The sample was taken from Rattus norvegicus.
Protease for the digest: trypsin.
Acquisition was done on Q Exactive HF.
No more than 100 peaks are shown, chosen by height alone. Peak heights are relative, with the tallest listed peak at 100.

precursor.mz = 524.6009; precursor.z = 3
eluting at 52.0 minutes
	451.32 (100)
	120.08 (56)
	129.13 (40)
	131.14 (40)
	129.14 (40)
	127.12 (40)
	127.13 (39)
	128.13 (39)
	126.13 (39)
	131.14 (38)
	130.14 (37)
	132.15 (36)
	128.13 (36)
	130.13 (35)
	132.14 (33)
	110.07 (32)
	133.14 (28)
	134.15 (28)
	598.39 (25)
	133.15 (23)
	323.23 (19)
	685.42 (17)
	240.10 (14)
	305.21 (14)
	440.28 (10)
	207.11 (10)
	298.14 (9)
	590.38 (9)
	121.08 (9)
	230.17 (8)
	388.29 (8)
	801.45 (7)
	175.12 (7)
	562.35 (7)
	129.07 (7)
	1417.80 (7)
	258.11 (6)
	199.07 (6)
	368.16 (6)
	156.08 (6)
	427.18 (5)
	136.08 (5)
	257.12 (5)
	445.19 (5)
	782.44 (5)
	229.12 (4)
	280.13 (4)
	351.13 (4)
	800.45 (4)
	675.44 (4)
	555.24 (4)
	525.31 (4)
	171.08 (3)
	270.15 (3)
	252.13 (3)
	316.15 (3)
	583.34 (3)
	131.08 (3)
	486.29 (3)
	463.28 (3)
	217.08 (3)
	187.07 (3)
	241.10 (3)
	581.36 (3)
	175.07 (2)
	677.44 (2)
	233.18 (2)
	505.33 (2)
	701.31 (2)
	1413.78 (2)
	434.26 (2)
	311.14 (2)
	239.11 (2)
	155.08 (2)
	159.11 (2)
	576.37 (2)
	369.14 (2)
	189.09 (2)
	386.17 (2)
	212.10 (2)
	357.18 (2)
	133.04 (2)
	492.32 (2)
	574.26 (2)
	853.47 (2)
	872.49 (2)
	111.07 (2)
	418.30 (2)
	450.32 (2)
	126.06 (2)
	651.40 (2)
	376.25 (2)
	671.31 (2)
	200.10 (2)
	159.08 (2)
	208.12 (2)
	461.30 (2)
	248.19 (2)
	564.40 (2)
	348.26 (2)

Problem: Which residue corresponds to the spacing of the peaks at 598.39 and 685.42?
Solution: Gap of 87.03 observed, consistent with residue mass 87.03 for serine (S).

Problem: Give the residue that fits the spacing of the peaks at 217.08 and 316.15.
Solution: It works out to 99.07, which fits valine (V) (residue mass 99.07).

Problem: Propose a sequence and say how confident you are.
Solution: ESVEQQADSFK[TMTpro], probability 99%

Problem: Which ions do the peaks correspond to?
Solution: y1 (451.32); y2 (598.39); y3 (685.42); y4 (800.45); b2 (217.08); b3 (316.15); b4 (445.19); b6 (701.31); y2-NH3 (581.36); y4-H2O (782.44); y5-H2O (853.47); b2-H2O (199.07); b3-H2O (298.14); b4-H2O (427.18); b5-H2O (555.24); a2 (189.09); internal-AD-CO (159.08); internal-AD (187.07); internal-QA (200.10); internal-VE (229.12); internal-EQ-H2O (240.10); internal-QQ (257.12); internal-EQ (258.11); internal-VEQ (357.18); internal-EQQ-H2O (368.16); internal-EQQ (386.17); immonium F (120.08); tag ion (305.21); reporter (126.13); reporter (127.12); reporter (127.13); reporter (128.13); reporter (128.13); reporter (129.13); reporter (129.14); reporter (130.13); reporter (130.14); reporter (131.14); reporter (131.14); reporter (132.14); reporter (132.15); reporter (133.14); reporter (133.15); reporter (134.15); immonium F isotope (121.08); internal-EQ-H2O isotope (241.10)

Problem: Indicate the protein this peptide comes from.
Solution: Dynamin-like GTPase OPA1, mitochondrial (Opa1, Q2TA68), residues 558 to 568.

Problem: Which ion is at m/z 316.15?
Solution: mz=316.15; ion=b3; description=the first 3 residues (ESV), charge 1+

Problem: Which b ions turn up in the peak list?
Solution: b2, b3, b4 and b6.

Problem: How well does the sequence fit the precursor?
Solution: The deviation from the calculated m/z of 524.6006 is +0.6 ppm.